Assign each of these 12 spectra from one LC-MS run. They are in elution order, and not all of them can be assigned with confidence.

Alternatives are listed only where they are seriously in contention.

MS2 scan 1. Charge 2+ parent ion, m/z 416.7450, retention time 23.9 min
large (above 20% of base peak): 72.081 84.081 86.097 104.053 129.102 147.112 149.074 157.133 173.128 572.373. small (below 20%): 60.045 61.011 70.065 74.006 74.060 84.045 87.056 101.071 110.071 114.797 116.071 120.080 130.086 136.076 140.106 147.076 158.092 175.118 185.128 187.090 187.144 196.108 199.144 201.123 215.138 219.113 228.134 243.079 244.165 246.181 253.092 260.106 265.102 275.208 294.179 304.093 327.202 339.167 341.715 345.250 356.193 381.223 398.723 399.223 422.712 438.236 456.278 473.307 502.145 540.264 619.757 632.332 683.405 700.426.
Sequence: MQVQVVK as its M+1 isotope 99%
PTMs: none
Precursor neutral mass: 831.475 Da (M+1 peak)
Assignments:
72.081: immonium V
84.045: immonium Q-NH3
84.081: immonium K-NH3
101.071: immonium Q
104.053: immonium M
129.102: y1-H2O
130.086: y1-NH3
147.112: y1
243.079: b2-NH3
246.181: y2
260.106: b2
327.202: int(VQV)
345.250: y3
356.193: int(QVQ)
456.278: y4-NH3
473.307: y4
572.373: y5
683.405: y6-NH3

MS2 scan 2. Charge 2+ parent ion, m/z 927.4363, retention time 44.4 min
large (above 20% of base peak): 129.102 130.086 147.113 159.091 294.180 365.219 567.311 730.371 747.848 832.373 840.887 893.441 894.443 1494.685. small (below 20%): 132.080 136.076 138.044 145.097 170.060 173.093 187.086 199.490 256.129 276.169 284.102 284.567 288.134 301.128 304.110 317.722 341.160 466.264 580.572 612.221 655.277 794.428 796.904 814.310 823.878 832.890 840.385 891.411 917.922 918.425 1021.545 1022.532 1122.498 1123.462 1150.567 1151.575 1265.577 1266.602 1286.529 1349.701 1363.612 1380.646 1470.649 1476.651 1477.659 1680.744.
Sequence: ATWNN(+0.98)DEKYYTTAFK as its M+1 isotope 80% or ATWN(+0.98)NDEKYYTTAFK as its M+1 isotope 10%
Precursor neutral mass: 1852.858 Da (M+1 peak)
Assignments (first sequence):
129.102: y1-H2O
130.086: y1-NH3
136.076: immonium Y
145.097: a2
147.113: y1
159.091: immonium W
173.093: b2
276.169: y2-H2O
288.134: int(TW)
294.180: y2
301.128: int(WN)
341.160: b3-H2O
365.219: y3
466.264: y4
567.311: y5
730.371: y6
747.848: y12^2+
814.310: b7-H2O
832.373: y13-NH3^2+
840.887: y13^2+
891.411: y14^2+
893.441: y7
894.443: y7 iso1
917.922: p-H2O^2+
918.425: p-NH3^2+
1021.545: y8
1123.462: b9
1150.567: y9
1151.575: y9 iso1
1286.529: b10
1363.612: y11-NH3
1380.646: y11
1476.651: y12-H2O
1477.659: y12-NH3
1494.685: y12
1680.744: y13

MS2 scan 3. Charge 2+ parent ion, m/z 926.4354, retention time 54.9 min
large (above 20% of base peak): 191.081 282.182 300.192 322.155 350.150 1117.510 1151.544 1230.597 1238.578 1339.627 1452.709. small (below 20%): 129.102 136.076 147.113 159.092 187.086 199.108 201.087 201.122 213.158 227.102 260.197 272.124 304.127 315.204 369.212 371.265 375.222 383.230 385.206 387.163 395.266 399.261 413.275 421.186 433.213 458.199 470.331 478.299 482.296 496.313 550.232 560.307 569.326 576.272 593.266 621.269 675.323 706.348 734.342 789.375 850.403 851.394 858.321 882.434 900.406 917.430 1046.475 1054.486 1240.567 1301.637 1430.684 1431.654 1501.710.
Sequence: YWAEALAEQNDNADLK as its M+1 isotope 99%
PTMs: none
Precursor neutral mass: 1850.856 Da (M+1 peak)
Assignments:
129.102: y1-H2O
136.076: immonium Y
147.113: y1
159.092: immonium W
260.197: y2
272.124: int(AEA)
322.155: a2
350.150: b2
375.222: y3
385.206: int(AEAL)
421.186: b3
550.232: b4
560.307: y5
621.269: b5
675.323: y6
734.342: b6
789.375: y7
900.406: y8-NH3
917.430: y8
1046.475: y9
1117.510: y10
1230.597: y11
1301.637: y12
1430.684: y13
1501.710: y14

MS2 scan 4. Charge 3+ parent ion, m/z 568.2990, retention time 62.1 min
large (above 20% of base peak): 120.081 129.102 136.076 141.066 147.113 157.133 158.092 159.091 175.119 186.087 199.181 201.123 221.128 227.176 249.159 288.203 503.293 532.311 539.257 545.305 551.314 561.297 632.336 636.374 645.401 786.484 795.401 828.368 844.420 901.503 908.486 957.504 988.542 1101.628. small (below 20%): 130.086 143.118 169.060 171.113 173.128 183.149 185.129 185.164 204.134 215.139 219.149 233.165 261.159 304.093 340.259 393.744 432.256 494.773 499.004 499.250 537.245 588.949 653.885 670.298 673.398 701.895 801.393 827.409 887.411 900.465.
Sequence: NAN(+0.98)MGLISDIKQELR 65% or NANMGIISDIKQELR as its M+1 isotope 15% or NANMGLISDIKQELR as its M+1 isotope 5%
Precursor neutral mass: 1701.875 Da
Assignments (first sequence):
158.092: a2
169.060: b2-NH3
175.119: y1
186.087: b2
288.203: y2
393.744: y6^2+
494.773: y8^2+
545.305: y4
551.314: y9^2+
636.374: y11^2+
673.398: y5
701.895: y12^2+
786.484: y6
901.503: y7
988.542: y8
1101.628: y9

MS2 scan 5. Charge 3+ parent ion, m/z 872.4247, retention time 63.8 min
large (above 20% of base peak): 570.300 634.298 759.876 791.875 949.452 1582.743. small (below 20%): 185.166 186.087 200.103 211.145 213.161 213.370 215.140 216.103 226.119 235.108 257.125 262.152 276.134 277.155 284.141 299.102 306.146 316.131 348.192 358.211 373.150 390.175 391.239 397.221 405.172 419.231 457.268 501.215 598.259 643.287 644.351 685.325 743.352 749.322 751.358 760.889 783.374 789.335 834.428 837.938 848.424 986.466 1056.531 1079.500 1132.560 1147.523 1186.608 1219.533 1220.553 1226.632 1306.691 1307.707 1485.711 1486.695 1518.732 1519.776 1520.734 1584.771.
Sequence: WEGQAAYIIPPIQNFHN(+0.98)GPTGM(+15.99)R as its M+1 isotope 50%
Precursor neutral mass: 2614.252 Da (M+1 peak)
Assignments:
257.125: int(GQA)
306.146: int(AAY)
316.131: b2
348.192: int(AYI)
373.150: b3
419.231: int(AAYI)
501.215: b4
570.300: y6-CH4SO
634.298: y6
643.287: b6
685.325: y7-CH4SO
743.352: y13^2+
749.322: y7
759.876: y14-CH4SO^2+
783.374: y14-NH3^2+
789.335: b7-NH3
791.875: y14^2+
848.424: y15^2+
1220.553: b22^2+
1226.632: b11
1485.711: y13
1582.743: y14

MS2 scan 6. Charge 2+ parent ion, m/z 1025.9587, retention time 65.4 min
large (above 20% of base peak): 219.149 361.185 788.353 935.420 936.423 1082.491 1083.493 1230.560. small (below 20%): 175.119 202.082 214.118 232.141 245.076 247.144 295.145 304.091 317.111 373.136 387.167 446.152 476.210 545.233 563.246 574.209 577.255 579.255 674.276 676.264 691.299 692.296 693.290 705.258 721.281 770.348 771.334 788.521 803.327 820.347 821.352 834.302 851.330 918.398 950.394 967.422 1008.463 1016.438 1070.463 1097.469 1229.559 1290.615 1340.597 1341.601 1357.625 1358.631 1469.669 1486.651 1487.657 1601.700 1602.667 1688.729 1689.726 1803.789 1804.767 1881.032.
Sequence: FVNSDEQFFFPNTDEGR as its M+2 isotope 99%
PTMs: none
Precursor neutral mass: 2049.903 Da (M+2 peak)
Assignments:
175.119: y1
202.082: int(NS)
214.118: int(VN)
219.149: a2
232.141: y2
245.076: int(DE)
247.144: b2
295.145: int(FF)
317.111: int(NSD)
361.185: b3
373.136: int(DEQ)
446.152: int(NSDE)
476.210: y4
545.233: b5-H2O
563.246: b5
577.255: y5
674.276: b6-H2O
691.299: y6
692.296: b6
770.348: y7-H2O
771.334: y7-NH3
788.353: y7
803.327: b7-NH3
820.347: b7
821.352: b7 iso1
918.398: y8-NH3
935.420: y8
936.423: y8 iso1
950.394: b8-NH3
967.422: b8
1016.438: p-NH3^2+
1082.491: y9
1083.493: y9 iso1
1097.469: b9-NH3
1229.559: y10
1230.560: y10 iso1
1340.597: b11-H2O
1341.601: b11-NH3
1357.625: y11
1358.631: y11 iso1
1486.651: y12
1487.657: y12 iso1
1601.700: y13
1688.729: b14
1689.726: b14 iso1

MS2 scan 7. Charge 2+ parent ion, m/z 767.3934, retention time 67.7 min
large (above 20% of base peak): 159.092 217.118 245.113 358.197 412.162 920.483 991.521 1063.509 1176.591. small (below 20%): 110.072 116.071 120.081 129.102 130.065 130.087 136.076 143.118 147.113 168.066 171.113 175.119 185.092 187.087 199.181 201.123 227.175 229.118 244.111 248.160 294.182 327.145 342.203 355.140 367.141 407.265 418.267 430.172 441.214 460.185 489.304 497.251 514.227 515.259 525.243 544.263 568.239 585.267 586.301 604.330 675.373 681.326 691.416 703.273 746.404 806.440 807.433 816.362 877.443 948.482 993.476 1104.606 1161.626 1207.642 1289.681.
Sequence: TE(+14.02)LIDAMAADAGITK 85%
PTMs: methylation on E2
Precursor neutral mass: 1532.772 Da
Assignments:
129.102: y1-H2O
130.087: y1-NH3
143.118: int(GI-CO)
147.113: y1
171.113: int(GI)
199.181: int(LI-CO)
201.123: int(ID-CO)
217.118: a2
227.175: int(LI)
229.118: int(ID)
245.113: b2
248.160: y2
342.203: int(LID)
358.197: b3
418.267: y4
489.304: y5
604.330: y6
675.373: y7
746.404: y8
877.443: y9
948.482: y10
1063.509: y11
1176.591: y12
1289.681: y13

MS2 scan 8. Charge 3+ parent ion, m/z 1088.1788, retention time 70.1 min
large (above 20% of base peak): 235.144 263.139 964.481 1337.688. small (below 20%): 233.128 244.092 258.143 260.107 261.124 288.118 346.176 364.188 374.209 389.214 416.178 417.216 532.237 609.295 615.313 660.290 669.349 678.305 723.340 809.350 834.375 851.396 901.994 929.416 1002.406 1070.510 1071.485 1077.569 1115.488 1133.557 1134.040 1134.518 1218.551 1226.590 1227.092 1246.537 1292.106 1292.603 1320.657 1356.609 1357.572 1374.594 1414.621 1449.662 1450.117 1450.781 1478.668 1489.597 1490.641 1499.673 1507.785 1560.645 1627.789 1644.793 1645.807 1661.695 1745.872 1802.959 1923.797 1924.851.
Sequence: VYTADQMWNNEYTHGIPYILQNGYNQK as its M+2 isotope 50% or VYTADQMWNN(+0.98)EYTHGIPYILQNGYNQK as its M+1 isotope 25% or VYTADQMWN(+0.98)NEYTHGIPYILQNGYNQK as its M+1 isotope 20%
Precursor neutral mass: 3261.515 Da (M+2 peak)
Assignments (first sequence):
233.128: int(PY-CO)
235.144: a2
244.092: int(DQ)
258.143: y2-NH3
260.107: int(QM)
261.124: int(PY)
263.139: b2
288.118: int(TAD)
346.176: b3-H2O
364.188: b3
374.209: int(IPY)
389.214: y3
416.178: int(TADQ)
417.216: b4-H2O
532.237: b5-H2O
609.295: y5
660.290: b6-H2O
669.349: y11^2+
678.305: b6
723.340: y6
809.350: b7
834.375: y7-NH3
851.396: y7
964.481: y8
1077.569: y9
1133.557: y19^2+
1226.590: y20^2+
1227.092: y20^2+ iso1
1292.106: y21^2+
1292.603: y21^2+ iso1
1320.657: y11-NH3
1337.688: y11
1450.781: y12
1499.673: y25^2+
1507.785: y13
1745.872: y15
1923.797: b16

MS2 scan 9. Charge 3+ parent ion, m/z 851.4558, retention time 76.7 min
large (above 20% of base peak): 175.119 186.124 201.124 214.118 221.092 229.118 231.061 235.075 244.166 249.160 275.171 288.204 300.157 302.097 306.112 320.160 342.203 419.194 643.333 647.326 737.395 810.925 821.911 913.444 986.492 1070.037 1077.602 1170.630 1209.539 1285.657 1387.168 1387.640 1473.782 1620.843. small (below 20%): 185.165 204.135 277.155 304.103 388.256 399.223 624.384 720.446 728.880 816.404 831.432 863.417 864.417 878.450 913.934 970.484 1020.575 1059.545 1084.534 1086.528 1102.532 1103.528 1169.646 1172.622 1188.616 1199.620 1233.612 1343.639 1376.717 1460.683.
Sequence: M(+15.99)SALLDLAVFPGNQGGPLEHVIAGK as its M+2 isotope 99%
PTMs: oxidation on M1
Precursor neutral mass: 2551.346 Da (M+2 peak)
Assignments:
186.124: y2-H2O
204.135: y2
235.075: b2
244.166: y5^2+
275.171: y3
300.157: int(DLA)
306.112: b3
342.203: int(LLD)
388.256: y4
399.223: int(DLAV)
419.194: b4
624.384: y6
728.880: y15-NH3^2+
737.395: y15^2+
810.925: y16^2+
831.432: b8
1020.575: y10
1059.545: b10-H2O
1077.602: y11
1376.717: y14
1473.782: y15
1620.843: y16

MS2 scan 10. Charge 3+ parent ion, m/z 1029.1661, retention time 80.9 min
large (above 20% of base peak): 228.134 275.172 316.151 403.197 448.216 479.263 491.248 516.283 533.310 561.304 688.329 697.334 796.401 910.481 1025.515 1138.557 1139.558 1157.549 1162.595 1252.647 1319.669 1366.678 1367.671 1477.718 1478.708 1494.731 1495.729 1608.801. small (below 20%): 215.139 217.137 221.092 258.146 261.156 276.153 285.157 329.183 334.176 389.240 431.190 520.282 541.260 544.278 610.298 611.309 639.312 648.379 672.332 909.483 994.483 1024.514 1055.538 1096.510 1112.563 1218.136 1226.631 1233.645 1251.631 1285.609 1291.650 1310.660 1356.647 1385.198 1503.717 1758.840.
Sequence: TLNFYPNSQIFPSAFAQYDQFLTENK as its M+2 isotope 80% or TLNFYPN(+0.98)SQIFPSAFAQYDQFLTENK as its M+1 isotope 5%
Precursor neutral mass: 3084.476 Da (M+2 peak)
Assignments (first sequence):
215.139: b2
261.156: y2
329.183: b3
491.248: y4
639.312: b5
994.483: y8
1157.549: y9
1285.609: y10
1356.647: y11
1503.717: y12
1758.840: y15

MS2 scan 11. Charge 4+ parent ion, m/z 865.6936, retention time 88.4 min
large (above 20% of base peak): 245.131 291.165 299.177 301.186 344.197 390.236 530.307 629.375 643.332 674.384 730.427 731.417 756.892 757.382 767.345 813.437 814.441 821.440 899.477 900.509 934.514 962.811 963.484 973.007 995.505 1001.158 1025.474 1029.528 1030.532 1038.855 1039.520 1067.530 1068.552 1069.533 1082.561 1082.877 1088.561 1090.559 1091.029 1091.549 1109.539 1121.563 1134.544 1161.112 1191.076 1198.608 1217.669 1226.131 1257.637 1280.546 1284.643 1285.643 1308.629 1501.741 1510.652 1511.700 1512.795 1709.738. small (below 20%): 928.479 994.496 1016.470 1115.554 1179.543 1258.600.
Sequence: VIMIDSSDFEGKFEFRPLEPGYGLTVGNALR as its M+2 isotope 90%
PTMs: none
Precursor neutral mass: 3458.745 Da (M+2 peak)
Assignments:
344.197: b3
530.307: y5
629.375: y6
730.427: y7
900.509: y9
962.811: y26^3+
1001.158: y27^3+
1038.855: y28^3+
1068.552: y19^2+
1161.112: y21^2+
1217.669: y12

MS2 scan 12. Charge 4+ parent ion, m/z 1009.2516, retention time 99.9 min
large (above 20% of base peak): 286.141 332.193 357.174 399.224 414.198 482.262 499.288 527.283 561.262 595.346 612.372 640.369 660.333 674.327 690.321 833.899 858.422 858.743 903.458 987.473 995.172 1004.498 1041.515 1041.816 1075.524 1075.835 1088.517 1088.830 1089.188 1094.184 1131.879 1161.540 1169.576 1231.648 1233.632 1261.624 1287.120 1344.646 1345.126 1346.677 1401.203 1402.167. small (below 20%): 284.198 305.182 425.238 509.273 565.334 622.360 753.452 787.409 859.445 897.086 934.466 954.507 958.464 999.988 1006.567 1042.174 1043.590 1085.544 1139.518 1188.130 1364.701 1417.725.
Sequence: AGIDGLLIGTYSALN(+0.98)GVFGNRFEGPNHWATGSVVGGDANK as its M+1 isotope 85%
PTMs: deamidation on N15
Precursor neutral mass: 4032.977 Da (M+1 peak)
Assignments:
284.198: int(GLL)
286.141: int(GID)
332.193: y3
357.174: b4
399.224: int(IDGL)
414.198: b5
499.288: a6
509.273: b6-H2O
527.283: b6
561.262: y6
612.372: a7
622.360: b7-H2O
640.369: b7
660.333: y7
753.452: b8
833.899: y17^2+
858.422: y25^3+
903.458: y10
934.466: y27^3+
987.473: y11-NH3
1004.498: y11
1075.524: y12
1094.184: y32^3+
1131.879: y33^3+
1169.576: y34^3+
1261.624: y13
1287.120: y25^2+
1344.646: y26^2+

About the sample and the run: The biological source of the sample is Maribacter sp. MAR_2009_72. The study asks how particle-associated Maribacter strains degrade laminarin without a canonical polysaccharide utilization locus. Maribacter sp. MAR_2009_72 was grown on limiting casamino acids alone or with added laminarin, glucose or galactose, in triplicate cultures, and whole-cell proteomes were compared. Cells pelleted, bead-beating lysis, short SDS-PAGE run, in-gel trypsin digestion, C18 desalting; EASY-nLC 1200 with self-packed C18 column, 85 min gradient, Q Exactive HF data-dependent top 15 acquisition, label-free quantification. Sample conditions: strain: MAR_2009_72 (DSM 29384); material: cells; medium: HaHa_100V with 0.3 g/L casamino acids; treatment: galactose; dose: 2 g/L; time: harvest at OD600 0.25. The enzyme used for digestion was trypsin. The fragmentation method was HCD, and the measurements were made on Q Exactive HF.